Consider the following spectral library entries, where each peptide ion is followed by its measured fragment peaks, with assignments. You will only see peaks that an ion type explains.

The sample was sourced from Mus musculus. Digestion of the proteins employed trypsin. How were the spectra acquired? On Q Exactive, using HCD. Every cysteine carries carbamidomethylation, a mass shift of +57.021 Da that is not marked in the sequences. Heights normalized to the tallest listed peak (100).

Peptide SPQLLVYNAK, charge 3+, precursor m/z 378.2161
<pre>
84.045/29 imm(Q-17)
84.081/18 imm(K-17)
86.097/100 imm(L/I)
101.071/56 imm(Q)
129.102/16 y1-18
130.086/11 y1-17
136.075/43 imm(Y)
147.112/20 y1
157.097/4 a2
158.092/7 internal NA-28
185.092/5 b2
186.086/5 internal NA
200.139/4 y2-18
218.149/32 y2
226.118/28 internal PQ
235.144/8 internal VY-28
263.138/6 internal VY
278.113/21 internal YN
295.139/8 b3-18
313.150/25 b3
315.165/10 y3-17
332.192/29 y3
339.203/11 internal PQL
349.149/9 internal YNA
398.240/10 a4
408.223/7 b4-18
426.234/40 b4
478.228/6 y4-17
495.255/47 y4
511.323/6 a5
521.308/5 b5-18
539.317/9 b5
594.324/22 y5
</pre>
Match confidence: very strong, 99%

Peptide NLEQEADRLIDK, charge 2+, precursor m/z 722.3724
<pre>
101.071/31 imm(Q)
102.055/39 imm(E)
129.102/78 y1-18
130.086/40 y1-17
147.112/71 y1
200.139/100 a2
211.107/14 b2-17
228.134/46 b2
262.139/39 y2
339.168/13 b3-18
357.176/29 b3
375.226/14 y3
830.468/13 y7
959.512/28 y8
1069.524/13 b9
1087.574/27 y9
1182.608/19 b10
1199.578/14 y10-17
1216.616/36 y10
</pre>
Match confidence: very strong, 99%

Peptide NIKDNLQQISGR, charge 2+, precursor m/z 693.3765
<pre>
158.092/13 y1-17
175.118/22 y1
200.138/100 a2
228.133/14 b2
319.171/27 y3
432.254/20 y4
560.315/24 y5
571.297/19 y10-17^2+
579.814/74 y10^2+
684.864/33 parent-17^2+
688.370/43 y6
801.453/19 y7
915.493/38 y8
1030.526/84 y9
1158.614/49 y10
</pre>
Match confidence: very strong, 99%

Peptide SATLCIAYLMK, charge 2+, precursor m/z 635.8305
<pre>
104.053/10 imm(M)
129.102/53 y1-18
130.086/25 y1-17
131.081/100 a2
133.043/37 imm(C(cam))
136.075/93 imm(Y)
147.112/60 y1
155.081/9 internal AT-18
159.076/92 b2
173.091/14 internal AT
187.143/98 internal TL-28
197.128/13 internal TL-18
207.112/12 internal AY-28
215.138/26 internal TL
235.107/18 internal AY
242.113/86 b3-18
246.126/32 internal LC-28
260.124/72 b3
274.121/49 internal LC
277.153/14 internal YL
278.153/59 y2
345.159/50 internal CIA
348.191/50 internal IAY
355.197/21 b4-18
373.207/10 b4
375.168/11 internal TLC
387.205/11 internal LCI
391.236/43 y3
461.274/10 internal IAYL
508.222/26 internal CIAY
554.300/36 y4
625.336/53 y5
738.420/44 y6
898.450/81 y7
1011.533/26 y8
1112.576/14 y9
</pre>
Match confidence: very strong, 98%